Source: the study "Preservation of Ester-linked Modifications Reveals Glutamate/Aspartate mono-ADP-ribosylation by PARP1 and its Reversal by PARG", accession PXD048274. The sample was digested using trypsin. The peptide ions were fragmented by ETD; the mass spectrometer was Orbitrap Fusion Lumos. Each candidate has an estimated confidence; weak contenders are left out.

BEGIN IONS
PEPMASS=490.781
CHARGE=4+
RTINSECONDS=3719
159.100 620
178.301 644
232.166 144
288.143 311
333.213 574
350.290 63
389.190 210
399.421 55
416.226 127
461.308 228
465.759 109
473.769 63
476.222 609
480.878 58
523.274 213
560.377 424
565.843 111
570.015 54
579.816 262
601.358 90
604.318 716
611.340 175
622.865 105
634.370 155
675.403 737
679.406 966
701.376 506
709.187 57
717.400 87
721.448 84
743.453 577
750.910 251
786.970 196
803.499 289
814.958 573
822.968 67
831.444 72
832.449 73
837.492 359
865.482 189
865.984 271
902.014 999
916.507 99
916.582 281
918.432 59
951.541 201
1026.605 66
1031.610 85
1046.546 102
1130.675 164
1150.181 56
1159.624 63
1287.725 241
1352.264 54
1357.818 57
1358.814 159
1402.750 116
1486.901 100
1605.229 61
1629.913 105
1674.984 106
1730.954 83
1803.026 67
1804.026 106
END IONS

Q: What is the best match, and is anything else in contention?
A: LTTKVDKLDVNIKSTER (secure)

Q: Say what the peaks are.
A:
159.100 → z(1)
232.166 → c(2)
288.143 → z(2)
333.213 → c(3)
389.190 → z(3)
416.226 → z(7) 2+
461.308 → c(4)
465.759 → z(8) 2+
476.222 → z(4)
523.274 → z(9) 2+
560.377 → c(5)
565.843 → c(10) 2+
579.816 → z(10) 2+
604.318 → z(5)
622.865 → c(11) 2+
675.403 → c(6)
679.406 → c(12) 2+
701.376 → z(12) 2+
717.400 → z(6)
743.453 → c(13) 2+
750.910 → z(13) 2+
786.970 → c(14) 2+
803.499 → c(7)
814.958 → z(14) 2+
831.444 → z(7)
832.449 → z(7)+H
837.492 → c(15) 2+
865.482 → z(15) 2+
865.984 → z(15) 2+ iso1
902.014 → c(16) 2+
916.582 → c(8)
1031.610 → c(9)
1046.546 → z(9)+H
1130.675 → c(10)
1159.624 → z(10)+H
1287.725 → z(11)+H
1402.750 → z(12)+H
1629.913 → z(14)+H
1730.954 → z(15)+H
1803.026 → c(16)
1804.026 → c(16) iso1

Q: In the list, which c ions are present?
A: c2, c3, c4, c5, c6, c7, c8, c9, c10, c11, c12, c13, c14, c15 and c16.